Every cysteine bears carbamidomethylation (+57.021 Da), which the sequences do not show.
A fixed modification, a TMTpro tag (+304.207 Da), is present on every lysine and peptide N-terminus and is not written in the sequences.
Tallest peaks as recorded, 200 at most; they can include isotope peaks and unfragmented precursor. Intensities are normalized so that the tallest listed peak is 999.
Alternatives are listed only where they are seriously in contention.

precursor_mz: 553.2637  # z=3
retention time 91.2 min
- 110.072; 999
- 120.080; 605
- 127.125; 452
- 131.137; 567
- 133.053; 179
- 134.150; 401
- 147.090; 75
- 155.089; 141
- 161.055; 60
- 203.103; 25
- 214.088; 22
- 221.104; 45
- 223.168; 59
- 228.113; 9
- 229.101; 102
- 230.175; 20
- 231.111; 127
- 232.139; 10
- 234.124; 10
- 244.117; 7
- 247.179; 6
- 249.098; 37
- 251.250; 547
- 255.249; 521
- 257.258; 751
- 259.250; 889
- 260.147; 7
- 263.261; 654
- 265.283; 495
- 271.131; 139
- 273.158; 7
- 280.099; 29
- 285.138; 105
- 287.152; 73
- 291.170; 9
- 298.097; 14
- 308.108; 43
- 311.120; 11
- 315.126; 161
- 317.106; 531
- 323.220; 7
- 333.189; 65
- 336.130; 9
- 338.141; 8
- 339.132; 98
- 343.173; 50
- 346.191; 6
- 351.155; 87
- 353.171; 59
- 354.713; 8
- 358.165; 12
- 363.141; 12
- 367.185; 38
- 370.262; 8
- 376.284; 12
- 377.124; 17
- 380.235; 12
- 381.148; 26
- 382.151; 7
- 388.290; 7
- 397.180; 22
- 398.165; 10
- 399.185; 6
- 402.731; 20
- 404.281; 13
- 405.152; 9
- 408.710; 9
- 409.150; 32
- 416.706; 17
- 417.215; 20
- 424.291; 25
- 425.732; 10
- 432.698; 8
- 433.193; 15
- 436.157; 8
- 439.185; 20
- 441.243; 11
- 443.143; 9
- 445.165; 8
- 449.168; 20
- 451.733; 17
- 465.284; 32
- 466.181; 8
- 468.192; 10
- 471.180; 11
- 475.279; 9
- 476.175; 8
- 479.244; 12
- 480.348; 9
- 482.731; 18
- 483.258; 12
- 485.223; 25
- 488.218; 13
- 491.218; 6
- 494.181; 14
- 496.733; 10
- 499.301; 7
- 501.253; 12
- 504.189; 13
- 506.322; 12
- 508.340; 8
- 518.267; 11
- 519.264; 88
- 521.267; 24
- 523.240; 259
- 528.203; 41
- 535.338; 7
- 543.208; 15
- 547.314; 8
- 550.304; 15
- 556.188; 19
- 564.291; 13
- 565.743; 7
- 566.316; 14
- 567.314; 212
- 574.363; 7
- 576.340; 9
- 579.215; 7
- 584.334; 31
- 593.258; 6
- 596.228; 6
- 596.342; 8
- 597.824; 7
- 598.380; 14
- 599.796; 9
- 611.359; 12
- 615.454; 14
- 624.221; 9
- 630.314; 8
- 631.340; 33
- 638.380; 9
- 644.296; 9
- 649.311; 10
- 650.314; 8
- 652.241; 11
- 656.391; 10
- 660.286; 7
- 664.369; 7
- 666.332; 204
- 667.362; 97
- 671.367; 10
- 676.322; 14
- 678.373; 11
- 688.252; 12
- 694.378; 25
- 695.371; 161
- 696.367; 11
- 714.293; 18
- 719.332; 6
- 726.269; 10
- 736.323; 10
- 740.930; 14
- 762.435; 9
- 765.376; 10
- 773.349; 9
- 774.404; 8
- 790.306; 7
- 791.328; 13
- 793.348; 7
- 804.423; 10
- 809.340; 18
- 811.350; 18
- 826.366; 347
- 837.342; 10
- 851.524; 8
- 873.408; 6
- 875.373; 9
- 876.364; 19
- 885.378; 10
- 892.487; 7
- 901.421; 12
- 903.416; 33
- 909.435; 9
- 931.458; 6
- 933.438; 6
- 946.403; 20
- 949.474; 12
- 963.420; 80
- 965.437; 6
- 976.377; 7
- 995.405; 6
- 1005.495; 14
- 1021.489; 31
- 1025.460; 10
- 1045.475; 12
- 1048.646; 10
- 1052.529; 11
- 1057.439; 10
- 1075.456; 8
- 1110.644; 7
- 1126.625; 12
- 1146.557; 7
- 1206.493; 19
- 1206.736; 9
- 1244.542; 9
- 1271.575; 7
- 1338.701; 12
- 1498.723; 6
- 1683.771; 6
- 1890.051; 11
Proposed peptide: FDQHCFWTGR
Est. probability: 99%
Modifications: only the fixed ones; Theoretical neutral mass: 1656.7792 Da; Precursor error: -6.0 ppm; Bond coverage: 8 of 9; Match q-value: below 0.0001; Measured neutral mass: 1656.769 Da; Order not shown by the fragments: G9-R10
Annotation:
imm H: 110.07
imm F: 120.08
reporter: 131.14
reporter: 127.13
reporter: 134.15
y_6: 826.37
b_2: 567.31
y_5: 666.33
b_3: 695.37
a_3: 667.36
y_4: 519.26
y_7: 963.42
y_3: 333.19
internal DQH: 381.15
a_1: 424.29
y_7-NH3: 946.40
y_9: 1206.49
y_6-NH3: 809.34
internal CFW: 494.18
b_5-NH3++: 488.22
y_4-H2O: 501.25
y_2: 232.14
y_5-NH3: 649.31
b_5++: 496.73
y_5-NH3 13C: 650.31
internal HCF: 445.17
internal DQH 13C: 382.15

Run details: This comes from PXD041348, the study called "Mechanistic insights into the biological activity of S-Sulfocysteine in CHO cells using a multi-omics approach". This sample is of Cricetulus griseus origin. Sample conditions: run type: fraction series; strain: CHO-K1 GS; material: cells; extract: tryptic peptides, high pH reversed-phase fraction; fraction: fraction 4. Digestion enzyme: trypsin. The measurements were made on timsTOF Pro.